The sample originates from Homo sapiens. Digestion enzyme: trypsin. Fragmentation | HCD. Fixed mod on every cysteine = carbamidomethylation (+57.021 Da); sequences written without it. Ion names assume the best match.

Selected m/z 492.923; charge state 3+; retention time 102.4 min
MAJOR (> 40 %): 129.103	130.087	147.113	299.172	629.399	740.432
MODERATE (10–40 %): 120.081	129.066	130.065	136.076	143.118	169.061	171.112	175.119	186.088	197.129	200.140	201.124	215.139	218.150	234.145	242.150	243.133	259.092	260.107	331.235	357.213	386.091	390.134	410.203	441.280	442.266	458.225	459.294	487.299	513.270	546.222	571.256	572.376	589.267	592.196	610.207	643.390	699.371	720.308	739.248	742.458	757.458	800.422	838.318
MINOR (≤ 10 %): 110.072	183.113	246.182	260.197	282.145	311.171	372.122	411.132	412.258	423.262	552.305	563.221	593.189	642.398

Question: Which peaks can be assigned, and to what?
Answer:
  147.113 y1
  218.150 y2
  331.235 y3
  459.294 y4
  572.376 y5
  629.399 y6
  757.458 y7
  200.140 b2
  458.225 b4
  589.267 b5
  720.308 b6
  129.103 y1-H2O
  130.087 y1-NH3
  201.124 y2-NH3
  441.280 y4-H2O
  442.266 y4-NH3
  740.432 y7-NH3
  183.113 b2-NH3
  311.171 b3-H2O
  571.256 b5-H2O
  299.172 int QGI
  372.122 int EEM-H2O
  390.134 int EEM
  412.258 int GIQI

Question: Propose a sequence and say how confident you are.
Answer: AKEEMMQGIQIAK
Match confidence: 99%